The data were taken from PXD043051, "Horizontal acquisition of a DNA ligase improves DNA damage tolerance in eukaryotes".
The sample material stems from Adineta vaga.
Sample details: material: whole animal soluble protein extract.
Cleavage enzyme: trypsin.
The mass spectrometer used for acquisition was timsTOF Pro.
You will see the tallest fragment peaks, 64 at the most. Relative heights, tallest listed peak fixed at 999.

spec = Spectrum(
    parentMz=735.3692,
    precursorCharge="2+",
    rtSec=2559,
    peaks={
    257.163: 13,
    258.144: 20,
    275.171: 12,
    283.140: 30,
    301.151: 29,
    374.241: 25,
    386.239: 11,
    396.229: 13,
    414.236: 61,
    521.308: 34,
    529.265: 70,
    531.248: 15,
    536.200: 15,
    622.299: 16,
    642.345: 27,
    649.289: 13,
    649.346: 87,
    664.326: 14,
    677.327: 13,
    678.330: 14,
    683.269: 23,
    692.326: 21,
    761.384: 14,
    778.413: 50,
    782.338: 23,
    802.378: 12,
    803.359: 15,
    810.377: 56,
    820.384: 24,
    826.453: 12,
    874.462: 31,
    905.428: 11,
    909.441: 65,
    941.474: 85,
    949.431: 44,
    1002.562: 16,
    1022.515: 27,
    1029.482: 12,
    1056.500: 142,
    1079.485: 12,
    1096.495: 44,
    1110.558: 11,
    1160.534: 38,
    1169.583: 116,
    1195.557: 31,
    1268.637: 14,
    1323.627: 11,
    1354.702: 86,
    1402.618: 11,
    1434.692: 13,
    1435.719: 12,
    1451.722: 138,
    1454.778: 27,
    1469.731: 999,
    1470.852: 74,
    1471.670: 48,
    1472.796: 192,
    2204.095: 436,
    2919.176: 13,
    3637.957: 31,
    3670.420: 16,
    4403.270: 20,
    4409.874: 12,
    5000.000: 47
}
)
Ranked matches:
* DGKLDYQEFVQK (confident)
Precursor error: +2.7 ppm
Explained intensity: 58%
Stretches of unproven order: none
Fragment annotation: 257.163 [y2-H2O] | 258.144 [y2-NH3] | 275.171 [y2] | 283.140 [b3-H2O] | 301.151 [b3] | 374.241 [y3] | 386.239 [a4] | 396.229 [b4-H2O] | 414.236 [b4] | 521.308 [y4] | 529.265 [b5] | 536.200 [DYQE internal] | 649.346 [y10²⁺] | 664.326 [a6] | 692.326 [b6] | 761.384 [y6-NH3] | 778.413 [y6] | 802.378 [b7-H2O] | 803.359 [b7-NH3] | 820.384 [b7] | 941.474 [y7] | 949.431 [b8] | 1056.500 [y8] | 1096.495 [b9] | 1169.583 [y9] | 1195.557 [b10] | 1323.627 [b11] | 1354.702 [y11] | 1469.731 [precursor]